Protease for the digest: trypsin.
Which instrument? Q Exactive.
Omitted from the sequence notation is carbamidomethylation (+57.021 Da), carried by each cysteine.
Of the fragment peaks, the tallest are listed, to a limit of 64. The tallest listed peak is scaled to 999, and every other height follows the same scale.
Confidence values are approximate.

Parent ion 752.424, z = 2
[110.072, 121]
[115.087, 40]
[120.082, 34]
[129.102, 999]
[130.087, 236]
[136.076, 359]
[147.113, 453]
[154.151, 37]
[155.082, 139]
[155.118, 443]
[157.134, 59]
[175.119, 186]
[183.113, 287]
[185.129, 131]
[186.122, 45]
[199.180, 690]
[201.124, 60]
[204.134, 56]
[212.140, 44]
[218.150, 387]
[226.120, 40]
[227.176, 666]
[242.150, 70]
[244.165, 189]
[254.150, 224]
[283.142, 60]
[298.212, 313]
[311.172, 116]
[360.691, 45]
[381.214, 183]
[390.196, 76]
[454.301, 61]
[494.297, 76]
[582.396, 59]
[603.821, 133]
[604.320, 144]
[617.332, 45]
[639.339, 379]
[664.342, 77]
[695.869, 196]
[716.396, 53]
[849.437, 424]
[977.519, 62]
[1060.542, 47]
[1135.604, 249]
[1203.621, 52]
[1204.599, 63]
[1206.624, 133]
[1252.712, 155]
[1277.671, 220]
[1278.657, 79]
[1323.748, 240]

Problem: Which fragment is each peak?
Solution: y1 +K (147.113) | y2 +A (218.150) | y3 +Y (381.214) | y4 +L (494.297) | y7 +PEE (849.437) | y8 +K (977.519) | y10 +GT (1135.604) | y11 +A (1206.624) | y11^2 (603.821) | y12 +A (1277.671) | y12^2 (639.339) | b2 +LL (227.176) | b3 +A (298.212) | y1-18 (129.102) | y1-17 (130.087) | y2-17 (201.124) | a2 (199.180) | internal LA-28 (157.134) | internal LA (185.129) | immonium Y (136.076) | y11^2 M+1 (604.320)

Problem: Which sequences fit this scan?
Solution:
1. LLAAGTKPEELYAK: 0.99

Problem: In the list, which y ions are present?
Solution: y1, y2, y3, y4, y7, y8, y10, y11 and y12.

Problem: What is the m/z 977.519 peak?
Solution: The ion at m/z 977.519 is y8, corresponding to the last 8 residues (KPEELYAK), charge 1+.

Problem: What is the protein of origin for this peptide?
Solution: DSBA-like thioredoxin domain protein (MXAN_3206, Q1D7G6), residues 334 to 347.